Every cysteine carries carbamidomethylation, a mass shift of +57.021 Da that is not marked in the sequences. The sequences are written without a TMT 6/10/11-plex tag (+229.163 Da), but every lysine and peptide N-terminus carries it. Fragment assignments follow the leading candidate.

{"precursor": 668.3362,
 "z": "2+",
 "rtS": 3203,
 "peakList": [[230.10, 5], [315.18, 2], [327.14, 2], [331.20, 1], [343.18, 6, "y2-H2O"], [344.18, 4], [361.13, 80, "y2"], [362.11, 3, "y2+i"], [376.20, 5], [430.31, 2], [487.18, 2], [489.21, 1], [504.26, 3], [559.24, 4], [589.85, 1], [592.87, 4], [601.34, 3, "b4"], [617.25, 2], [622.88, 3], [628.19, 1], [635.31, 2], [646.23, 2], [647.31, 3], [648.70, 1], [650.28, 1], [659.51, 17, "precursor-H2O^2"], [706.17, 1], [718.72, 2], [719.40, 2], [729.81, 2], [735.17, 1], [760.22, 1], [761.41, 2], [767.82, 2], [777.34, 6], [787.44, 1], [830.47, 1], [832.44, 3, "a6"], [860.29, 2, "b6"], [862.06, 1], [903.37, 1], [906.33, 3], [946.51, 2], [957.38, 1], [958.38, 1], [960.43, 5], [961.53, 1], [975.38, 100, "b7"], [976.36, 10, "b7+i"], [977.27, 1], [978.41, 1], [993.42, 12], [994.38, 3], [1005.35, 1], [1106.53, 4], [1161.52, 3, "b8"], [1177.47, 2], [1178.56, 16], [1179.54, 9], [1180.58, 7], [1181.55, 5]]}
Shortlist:
1. TNGVCVDWR (confident, 98%)
Mods: only the fixed ones
Monoisotopic mass: 1334.6604 Da
Precursor mass error: -1.9 ppm
Bonds covered: 4 of 8
Protein match: von Willebrand factor (VWF, P04275)
Protein's organism: Homo sapiens
Residues the ladder does not order: T1-V4, C5-V6

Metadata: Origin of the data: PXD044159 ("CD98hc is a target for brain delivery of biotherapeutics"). Organism: Homo sapiens. Proteins were subjected to digestion with trypsin. Fragmentation: CID; instrument: Orbitrap Fusion. Low-resolution MS/MS; allow 0.5 m/z on fragment masses.